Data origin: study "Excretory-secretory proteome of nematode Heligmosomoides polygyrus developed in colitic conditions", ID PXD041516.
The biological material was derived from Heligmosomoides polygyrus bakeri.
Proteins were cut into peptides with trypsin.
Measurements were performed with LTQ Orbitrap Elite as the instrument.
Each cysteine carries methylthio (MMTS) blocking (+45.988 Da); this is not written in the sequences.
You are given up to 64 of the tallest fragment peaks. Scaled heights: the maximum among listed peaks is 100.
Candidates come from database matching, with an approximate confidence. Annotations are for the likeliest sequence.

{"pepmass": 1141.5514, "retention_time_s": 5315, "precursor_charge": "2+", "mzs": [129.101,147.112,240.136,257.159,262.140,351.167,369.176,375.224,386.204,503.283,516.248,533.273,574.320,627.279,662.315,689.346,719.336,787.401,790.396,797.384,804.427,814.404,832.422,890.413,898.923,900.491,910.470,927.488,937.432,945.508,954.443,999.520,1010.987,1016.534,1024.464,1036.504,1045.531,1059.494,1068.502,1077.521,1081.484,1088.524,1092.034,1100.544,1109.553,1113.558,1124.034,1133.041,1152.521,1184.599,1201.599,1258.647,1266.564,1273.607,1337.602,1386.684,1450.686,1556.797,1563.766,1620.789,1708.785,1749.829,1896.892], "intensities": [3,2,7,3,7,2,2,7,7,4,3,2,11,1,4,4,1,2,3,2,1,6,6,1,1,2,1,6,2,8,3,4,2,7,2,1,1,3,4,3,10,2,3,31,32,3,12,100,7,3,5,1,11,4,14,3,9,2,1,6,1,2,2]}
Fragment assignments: 147.112 [y1] | 262.140 [y2] | 375.224 [y3] | 503.283 [y4] | 574.320 [y5] | 689.346 [y6] | 790.396 [y7] | 937.432 [y8] | 1024.464 [y9] | 1081.484 [y10] | 1152.521 [y11] | 1266.564 [y12] | 1337.602 [y13] | 1450.686 [y14] | 1563.766 [y15] | 1620.789 [y16] | 1749.829 [y17] | 1896.892 [y18] | 1077.521 [y20++] | 257.159 [b2] | 386.204 [b3] | 533.273 [b4] | 662.315 [b5] | 719.336 [b6] | 832.422 [b7] | 945.508 [b8] | 1016.534 [b9] | 1258.647 [b12] | 797.384 [b15++] | 1708.785 [b16] | 890.413 [b17++] | 954.443 [b18++] | 1010.987 [b19++] | 1068.502 [b20++] | 129.101 [y1-H2O] | 1088.524 [y11-CH4SO] | 1273.607 [y13-CH4SO] | 1386.684 [y14-CH4SO] | 1556.797 [y16-CH4SO] | 1045.531 [y20-CH4SO++] | 240.136 [b2-NH3] | 369.176 [b3-NH3] | 516.248 [b4-NH3] | 814.404 [b7-H2O] | 927.488 [b8-H2O] | 999.520 [b9-NH3] | 1113.558 [b10-NH3] | 1184.599 [b11-NH3] | 1059.494 [b20-H2O++] | 804.427 [a7] | 1109.553 [prec-CH4SO++] | 1133.041 [prec-NH3++]
Matches:
1. QKEFEGLLANAGSM[Oxidation]TDAQIDK (prob. 99%)
Modified residues: oxidation on M14 | Molecular formula: C96H156N26O36S | Error: -0.6 ppm | Matched intensity: 85% | Neutral mass: 2281.088 Da